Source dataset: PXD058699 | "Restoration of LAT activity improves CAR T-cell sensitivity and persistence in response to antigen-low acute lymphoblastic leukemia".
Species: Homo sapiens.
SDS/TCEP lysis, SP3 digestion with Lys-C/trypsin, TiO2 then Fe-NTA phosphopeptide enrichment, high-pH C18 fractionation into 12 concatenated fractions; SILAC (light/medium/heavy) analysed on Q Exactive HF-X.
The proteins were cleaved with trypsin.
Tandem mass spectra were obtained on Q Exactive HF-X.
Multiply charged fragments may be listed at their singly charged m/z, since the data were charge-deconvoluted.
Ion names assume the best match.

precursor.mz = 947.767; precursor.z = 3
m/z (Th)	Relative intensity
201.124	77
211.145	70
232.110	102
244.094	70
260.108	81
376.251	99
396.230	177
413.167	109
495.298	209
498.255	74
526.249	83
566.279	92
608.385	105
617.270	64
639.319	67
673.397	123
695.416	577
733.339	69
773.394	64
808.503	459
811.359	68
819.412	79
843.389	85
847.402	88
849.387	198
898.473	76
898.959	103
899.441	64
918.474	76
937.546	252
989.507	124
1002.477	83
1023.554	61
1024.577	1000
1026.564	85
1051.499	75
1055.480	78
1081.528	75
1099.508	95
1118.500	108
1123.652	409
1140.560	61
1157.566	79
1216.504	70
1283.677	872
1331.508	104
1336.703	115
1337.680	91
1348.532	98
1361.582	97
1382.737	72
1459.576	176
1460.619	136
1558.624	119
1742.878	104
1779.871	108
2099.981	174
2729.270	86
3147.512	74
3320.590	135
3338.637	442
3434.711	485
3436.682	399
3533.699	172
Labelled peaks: y3 +TNR[+6.0201] at 396.23, y4 +V at 495.30, y5 +I at 608.39, y6 +S at 695.42, y7 +I at 808.50, y8 +E at 937.55, y9 +S at 1024.58, y10 +V at 1123.65, y11 +C[+57.0215] at 1283.68, y12 +V at 1382.74, b2 +SL at 201.12, b12 at 1331.51, b14 +QV at 1558.62, y21-H3PO4++ at 1157.57, b4-NH3 at 413.17, b11-H3PO4 at 1118.50, b12-H3PO4++ at 617.27, b13-H3PO4 at 1361.58, int(VC[+57.0215]-CO) at 232.11, int(DQ) at 244.09, int(VC[+57.0215]) at 260.11
Putative peptide: SLDNK[+4.0251]GDT[+79.9663]DGEDQVC[+57.0215]VSEISIVTNR[+6.0201] (highly likely, 95%)
Modified residues: a SILAC label on K5, phosphorylation on T8, carbamidomethylation on C15 and a heavy SILAC label on R25; Elemental formula: C104[13C]6H180[2H]4N33O50PS; Bond coverage: 12 of 24; Organism: Homo sapiens; Residues whose order the peaks leave open: S1-L2, D3-D12, T23-R25